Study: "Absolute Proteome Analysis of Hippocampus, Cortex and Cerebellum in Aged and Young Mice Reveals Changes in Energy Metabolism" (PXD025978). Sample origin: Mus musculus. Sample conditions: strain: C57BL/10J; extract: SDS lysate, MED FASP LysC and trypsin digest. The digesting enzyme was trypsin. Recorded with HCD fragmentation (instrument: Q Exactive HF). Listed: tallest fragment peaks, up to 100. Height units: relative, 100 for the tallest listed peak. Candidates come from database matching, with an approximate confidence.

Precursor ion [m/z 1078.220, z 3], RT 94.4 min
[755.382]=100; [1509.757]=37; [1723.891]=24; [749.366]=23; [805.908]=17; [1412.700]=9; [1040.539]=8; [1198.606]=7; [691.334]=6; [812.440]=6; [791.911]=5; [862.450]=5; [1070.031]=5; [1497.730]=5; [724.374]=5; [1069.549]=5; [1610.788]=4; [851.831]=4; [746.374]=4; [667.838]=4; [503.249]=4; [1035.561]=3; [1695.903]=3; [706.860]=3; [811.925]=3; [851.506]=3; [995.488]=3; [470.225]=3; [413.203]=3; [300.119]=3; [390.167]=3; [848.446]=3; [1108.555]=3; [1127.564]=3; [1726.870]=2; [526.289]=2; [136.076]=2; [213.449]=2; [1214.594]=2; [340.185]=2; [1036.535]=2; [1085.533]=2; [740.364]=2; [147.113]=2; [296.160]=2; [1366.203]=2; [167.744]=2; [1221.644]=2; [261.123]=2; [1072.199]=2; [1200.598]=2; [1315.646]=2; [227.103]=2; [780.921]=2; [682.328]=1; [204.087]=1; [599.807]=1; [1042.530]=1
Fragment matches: 136.076 (imm(Y)); 147.113 (y1); 227.103 (internal PE); 261.123 (b2); 296.160 (internal PPT); 300.119 (internal PSD); 340.185 (internal PEL); 390.167 (b3); 413.203 (internal LPSD); 470.225 (b8-NH3^2+); 503.249 (b4); 526.289 (internal PSDLL); 599.807 (b10^2+); 706.860 (y13^2+); 740.364 (b13-H2O^2+); 746.374 (y14-H2O^2+); 749.366 (b13^2+); 755.382 (y14^2+); 805.908 (b14^2+); 811.925 (y15^2+); 812.440 (y7); 862.450 (b15^2+); 1040.539 (y9); 1072.199 (precursor-H2O^3+); 1085.533 (b9); 1127.564 (y10); 1198.606 (b10); 1214.594 (y11); 1315.646 (y12); 1412.700 (y13); 1497.730 (b13); 1509.757 (y14); 1610.788 (b14); 1695.903 (a15); 1723.891 (b15)
Interpretation: YPELPAREELPSDLLPPTSSPMPSPMPRK
Confidence in the match: firm
Modifications: none
Matched intensity: 82%
Order not shown by the fragments: Y1-P2, P5-E9, P11-D13, P21-M22, P23-R28